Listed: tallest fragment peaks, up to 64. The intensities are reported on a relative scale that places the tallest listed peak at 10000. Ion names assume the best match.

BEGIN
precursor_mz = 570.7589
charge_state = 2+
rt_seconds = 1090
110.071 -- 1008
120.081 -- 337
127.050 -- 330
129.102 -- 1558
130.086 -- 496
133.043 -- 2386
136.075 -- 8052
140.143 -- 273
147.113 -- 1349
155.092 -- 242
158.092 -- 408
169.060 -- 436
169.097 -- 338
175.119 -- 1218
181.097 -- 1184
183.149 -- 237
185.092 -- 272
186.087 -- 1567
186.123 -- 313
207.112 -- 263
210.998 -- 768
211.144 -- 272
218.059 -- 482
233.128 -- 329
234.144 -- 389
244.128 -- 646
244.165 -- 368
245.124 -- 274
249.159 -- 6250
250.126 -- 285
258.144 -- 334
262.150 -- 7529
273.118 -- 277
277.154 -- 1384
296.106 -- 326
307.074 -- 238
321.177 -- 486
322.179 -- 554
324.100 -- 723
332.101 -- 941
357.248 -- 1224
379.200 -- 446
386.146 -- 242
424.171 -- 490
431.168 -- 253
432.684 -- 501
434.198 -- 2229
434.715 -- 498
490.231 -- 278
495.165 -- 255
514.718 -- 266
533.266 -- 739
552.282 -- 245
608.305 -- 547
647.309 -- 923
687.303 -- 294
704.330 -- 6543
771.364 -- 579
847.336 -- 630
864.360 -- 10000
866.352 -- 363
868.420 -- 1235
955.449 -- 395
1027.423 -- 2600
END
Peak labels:
| m/z | ion |
|---|---|
| 175.119 | y1 +R |
| 262.150 | y2 +S |
| 434.198 | y4 +GD |
| 533.266 | y5 +V |
| 647.309 | y6 +N |
| 704.330 | y7 +G |
| 864.360 | y8 +C[Carbamidomethyl] |
| 432.684 | y8^2 |
| 1027.423 | y9 +Y |
| 277.154 | b2 +IY |
| 158.092 | y1-NH3 |
| 245.124 | y2-NH3 |
| 687.303 | y7-NH3 |
| 847.336 | y8-NH3 |
| 424.171 | y8-NH3^2 |
| 249.159 | a2 |
| 218.059 | int. C[Carbamidomethyl]G |
| 296.106 | int. YC[Carbamidomethyl]-CO |
| 324.100 | int. YC[Carbamidomethyl] |
| 332.101 | int. C[Carbamidomethyl]GN |
| 431.168 | int. C[Carbamidomethyl]GNV |
| 495.165 | int. YC[Carbamidomethyl]GN |
| 133.043 | imm C(cam) |
| 136.075 | imm Y |
ID: IYC[Carbamidomethyl]GNVGDSR
Confidence: secure, 99%
Modified residues: carbamidomethylation on C3
Chemical formula: C46H73N15O17S
Theoretical neutral mass: 1139.5030 Da
Explained intensity: 72%
Bond coverage: 8 of 9
From protein: protein-serine/threonine phosphatase (LOC116287342, A0A6P8HB30)
Protein positions: 129-138
Neutral mass: 1139.503 Da
Likely interfering peptide: ANSPYTQTMK/2 at m/z 570.77, with y1 147.113, b2 186.087, b3 273.118, y3 379.200, y5 608.305, y6 771.364, y7 868.420, y8 955.449

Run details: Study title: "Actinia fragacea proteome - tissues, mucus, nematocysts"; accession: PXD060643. Material from Actinia fragacea was analysed. Sample conditions: material: nematocysts; extract: SDT buffer protein extract, trypsin digest. The proteins had been digested by trypsin. The spectra were recorded on Q Exactive HF.